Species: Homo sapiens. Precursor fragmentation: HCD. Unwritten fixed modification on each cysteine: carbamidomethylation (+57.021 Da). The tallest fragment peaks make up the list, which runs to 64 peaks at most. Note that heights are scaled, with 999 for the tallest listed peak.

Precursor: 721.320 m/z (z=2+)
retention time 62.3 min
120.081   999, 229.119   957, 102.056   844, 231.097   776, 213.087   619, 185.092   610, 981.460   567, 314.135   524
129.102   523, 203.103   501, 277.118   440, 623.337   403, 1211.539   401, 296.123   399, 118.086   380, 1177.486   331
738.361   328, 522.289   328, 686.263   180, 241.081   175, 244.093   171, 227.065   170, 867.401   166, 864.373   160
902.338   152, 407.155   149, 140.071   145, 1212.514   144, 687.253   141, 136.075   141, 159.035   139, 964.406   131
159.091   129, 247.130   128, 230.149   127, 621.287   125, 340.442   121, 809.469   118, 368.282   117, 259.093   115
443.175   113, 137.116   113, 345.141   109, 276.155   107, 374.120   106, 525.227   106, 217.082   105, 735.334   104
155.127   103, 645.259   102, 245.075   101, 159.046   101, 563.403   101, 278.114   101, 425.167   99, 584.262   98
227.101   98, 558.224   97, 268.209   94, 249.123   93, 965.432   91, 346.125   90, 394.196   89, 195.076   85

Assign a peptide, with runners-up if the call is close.
ETTENEN(deam)TKFEV
Chance of being right: 0.99

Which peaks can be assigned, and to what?
a1 (102.056), y1 (118.086), imm(F) (120.081), a2 (203.103), b2-H2O (213.087), internal-N(deam)T (217.082), internal-EN(deam)-H2O (227.065), y2-H2O (229.119), internal-TK (230.149), b2 (231.097), internal-EN (244.093), internal-EN(deam) (245.075), y2 (247.130), internal-FE-CO (249.123), internal-FE (277.118), b3-H2O (314.135), internal-TEN (345.141), internal-EN(deam)T (346.125), y3 (394.196), b4-H2O (443.175), y4 (522.289), y5 (623.337), b6-H2O (686.263), b6-NH3 (687.253), y6 (738.361), y7 (867.401), b8-H2O (902.338), y8 (981.460), b10-H2O (1177.486), y10 (1211.539)

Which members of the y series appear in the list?
y1, y2, y3, y4, y5, y6, y7, y8 and y10.

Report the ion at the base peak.
m/z 120.081: imm(F), the immonium ion of phenylalanine.

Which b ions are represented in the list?
b2.

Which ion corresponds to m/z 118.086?
The signal at m/z 118.086 is annotated y1: the last residue (V), charge 1+.